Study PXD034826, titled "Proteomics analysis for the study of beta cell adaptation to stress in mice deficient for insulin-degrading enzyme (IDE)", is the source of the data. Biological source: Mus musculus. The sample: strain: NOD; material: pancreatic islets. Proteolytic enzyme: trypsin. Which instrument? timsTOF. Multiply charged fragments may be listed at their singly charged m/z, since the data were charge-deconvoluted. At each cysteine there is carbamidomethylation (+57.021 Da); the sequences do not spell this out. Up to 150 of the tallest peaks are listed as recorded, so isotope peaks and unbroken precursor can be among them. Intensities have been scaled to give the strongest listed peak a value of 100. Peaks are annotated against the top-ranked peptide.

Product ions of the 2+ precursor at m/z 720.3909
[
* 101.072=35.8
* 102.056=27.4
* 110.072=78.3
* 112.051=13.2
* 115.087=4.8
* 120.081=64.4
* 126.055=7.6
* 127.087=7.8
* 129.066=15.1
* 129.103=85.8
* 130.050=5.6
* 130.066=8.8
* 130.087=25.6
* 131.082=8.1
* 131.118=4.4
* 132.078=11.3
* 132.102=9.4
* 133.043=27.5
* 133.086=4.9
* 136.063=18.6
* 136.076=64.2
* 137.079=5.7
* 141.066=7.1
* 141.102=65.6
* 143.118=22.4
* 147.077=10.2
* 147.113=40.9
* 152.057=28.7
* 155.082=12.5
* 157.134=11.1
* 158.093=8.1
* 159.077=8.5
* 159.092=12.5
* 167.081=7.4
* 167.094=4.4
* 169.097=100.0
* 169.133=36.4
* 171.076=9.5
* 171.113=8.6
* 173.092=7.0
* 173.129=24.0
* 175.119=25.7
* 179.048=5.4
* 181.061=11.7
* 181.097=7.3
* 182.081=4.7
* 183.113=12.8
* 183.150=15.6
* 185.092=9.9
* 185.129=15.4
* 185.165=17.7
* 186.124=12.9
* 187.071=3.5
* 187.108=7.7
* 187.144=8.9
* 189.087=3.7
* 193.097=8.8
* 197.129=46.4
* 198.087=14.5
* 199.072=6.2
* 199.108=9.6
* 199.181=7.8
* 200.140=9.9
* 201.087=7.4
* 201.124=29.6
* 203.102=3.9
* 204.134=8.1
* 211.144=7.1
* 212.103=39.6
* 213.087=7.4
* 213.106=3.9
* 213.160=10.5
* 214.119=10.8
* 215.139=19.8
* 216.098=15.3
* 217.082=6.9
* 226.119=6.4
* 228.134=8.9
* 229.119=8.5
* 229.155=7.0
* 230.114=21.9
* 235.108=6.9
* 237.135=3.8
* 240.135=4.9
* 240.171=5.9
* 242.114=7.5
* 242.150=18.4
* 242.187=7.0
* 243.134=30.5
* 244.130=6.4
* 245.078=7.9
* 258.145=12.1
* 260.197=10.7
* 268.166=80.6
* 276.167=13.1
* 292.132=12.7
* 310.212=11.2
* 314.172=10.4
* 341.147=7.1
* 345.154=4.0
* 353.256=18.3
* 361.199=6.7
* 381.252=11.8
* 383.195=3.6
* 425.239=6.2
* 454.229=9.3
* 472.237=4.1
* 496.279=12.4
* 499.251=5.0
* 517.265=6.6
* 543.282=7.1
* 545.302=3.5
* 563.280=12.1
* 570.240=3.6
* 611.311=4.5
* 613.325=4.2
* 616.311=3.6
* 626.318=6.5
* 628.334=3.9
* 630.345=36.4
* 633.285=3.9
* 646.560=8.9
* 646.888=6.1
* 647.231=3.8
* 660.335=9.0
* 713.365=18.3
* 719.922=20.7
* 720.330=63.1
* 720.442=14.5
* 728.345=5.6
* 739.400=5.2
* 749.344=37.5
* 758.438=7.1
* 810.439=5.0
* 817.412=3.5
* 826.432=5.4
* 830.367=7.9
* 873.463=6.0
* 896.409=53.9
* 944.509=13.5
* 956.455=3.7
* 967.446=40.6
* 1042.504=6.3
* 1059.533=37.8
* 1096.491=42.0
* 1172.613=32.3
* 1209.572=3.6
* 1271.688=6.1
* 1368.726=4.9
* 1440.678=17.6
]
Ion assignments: 132.102 y1 +L, 630.345 y6, 758.438 y7 +K, 873.463 y8 +D, 944.509 y9 +A, 1059.533 y10 +D, 1172.613 y11 +I, 1271.688 y12 +V, 1368.726 y13 +P, 169.097 b2 +AP, 268.166 b3 +V, 381.252 b4 +I, 496.279 b5 +D, 810.439 b8 +ADK, 242.150 y2-H2O, 243.134 y2-NH3, 613.325 y6-NH3, 1042.504 y10-NH3, 141.102 a2, 240.171 a3, 353.256 a4, 310.212 internal PVI, 425.239 internal PVID, 499.251 internal PVSSQ, 101.072 Imm-Q
Best match: APVIDADKPVSSQL
Certainty: very high
PTMs: none; Formula: C63H106N16O22; Theoretical neutral mass: 1438.7668 Da; Share of listed intensity explained: 24%; Backbone bonds with an ion: 9 of 13; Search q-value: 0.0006; Measured neutral mass: 1438.767 Da; Peptide ends: one end was not made by the enzyme